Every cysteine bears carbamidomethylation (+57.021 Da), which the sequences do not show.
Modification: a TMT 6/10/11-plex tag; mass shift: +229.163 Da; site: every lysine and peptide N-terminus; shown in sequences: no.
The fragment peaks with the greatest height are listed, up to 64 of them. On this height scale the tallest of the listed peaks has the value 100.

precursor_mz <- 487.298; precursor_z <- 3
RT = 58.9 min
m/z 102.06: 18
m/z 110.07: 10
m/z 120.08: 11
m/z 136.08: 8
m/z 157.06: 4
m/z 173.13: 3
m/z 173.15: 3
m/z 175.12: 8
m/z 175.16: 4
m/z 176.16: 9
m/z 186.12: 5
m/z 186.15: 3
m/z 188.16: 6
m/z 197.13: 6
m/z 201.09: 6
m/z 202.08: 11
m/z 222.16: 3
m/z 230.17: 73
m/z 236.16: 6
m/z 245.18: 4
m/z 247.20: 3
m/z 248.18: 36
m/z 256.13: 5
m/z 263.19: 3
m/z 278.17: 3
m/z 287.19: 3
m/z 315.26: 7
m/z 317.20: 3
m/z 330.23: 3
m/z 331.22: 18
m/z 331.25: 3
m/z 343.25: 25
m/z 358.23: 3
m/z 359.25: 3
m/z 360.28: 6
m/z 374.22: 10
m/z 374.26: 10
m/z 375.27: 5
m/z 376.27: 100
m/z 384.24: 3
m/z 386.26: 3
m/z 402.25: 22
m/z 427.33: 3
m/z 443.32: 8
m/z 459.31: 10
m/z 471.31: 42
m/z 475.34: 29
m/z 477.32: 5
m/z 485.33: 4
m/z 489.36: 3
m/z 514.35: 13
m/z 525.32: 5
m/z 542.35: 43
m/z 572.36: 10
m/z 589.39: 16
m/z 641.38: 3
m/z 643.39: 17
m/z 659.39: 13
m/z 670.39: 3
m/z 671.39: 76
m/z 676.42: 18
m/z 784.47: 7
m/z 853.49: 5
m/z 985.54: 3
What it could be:
  LQAEISNVK	99%
Modified residues: only the fixed ones
Share of listed intensity explained: 68%
Cleavages seen: 8 of 8
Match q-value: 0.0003
Ions assigned: immonium E at 102.06 | internal AE at 201.09 | internal SN at 202.08 | intact tag at 230.17 | a1 at 315.26 | b1 at 343.25 | y1-NH3 at 359.25 | y1 at 376.27 | a2 at 443.32 | b2 at 471.31 | y2 at 475.34 | a3 at 514.35 | b3-NH3 at 525.32 | b3 at 542.35 | y3-NH3 at 572.36 | y3 at 589.39 | a4 at 643.39 | y4-NH3 at 659.39 | b4 at 671.39 | y4 at 676.42 | b5 at 784.47 | b6-H2O at 853.49 | b7 at 985.54

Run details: The sample was taken from Mus musculus. Conditions of this sample: material: CD4+ T cell blasts; extract: streptavidin affinity purification; mixed: p110δ-AviTag vs control pull-down, unstimulated vs TCR-stimulated. Digested with trypsin. Precursors were fragmented using HCD; instrument: Q Exactive Plus.